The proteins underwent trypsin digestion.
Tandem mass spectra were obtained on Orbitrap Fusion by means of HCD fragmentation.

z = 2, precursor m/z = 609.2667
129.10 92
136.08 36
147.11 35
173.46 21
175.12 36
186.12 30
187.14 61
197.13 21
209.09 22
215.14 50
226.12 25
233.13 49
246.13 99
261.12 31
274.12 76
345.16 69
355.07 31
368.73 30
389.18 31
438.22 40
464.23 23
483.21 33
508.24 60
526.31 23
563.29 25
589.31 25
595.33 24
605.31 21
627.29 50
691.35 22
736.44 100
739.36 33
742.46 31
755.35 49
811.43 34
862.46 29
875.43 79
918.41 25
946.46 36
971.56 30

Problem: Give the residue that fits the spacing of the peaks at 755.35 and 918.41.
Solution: The observed gap, 163.06, agrees with the residue mass of tyrosine (Y), 163.06.

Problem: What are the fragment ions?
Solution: 175.12 (y1+ +R), 464.23 (y4+ +AAM[+15.9949]), 627.29 (y5+ +Y), 755.35 (y6+ +Q), 918.41 (y7+ +Y), 508.24 (y8++ +P), 563.29 (y5-CH4SO+), 691.35 (y6-CH4SO+), 136.08 (immonium Y)

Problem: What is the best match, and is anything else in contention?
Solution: DSPYQYAAM[+15.9949]R (confidence 99%)

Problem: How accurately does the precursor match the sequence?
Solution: m/z calculated: 609.2664. Resulting error: +0.5 ppm.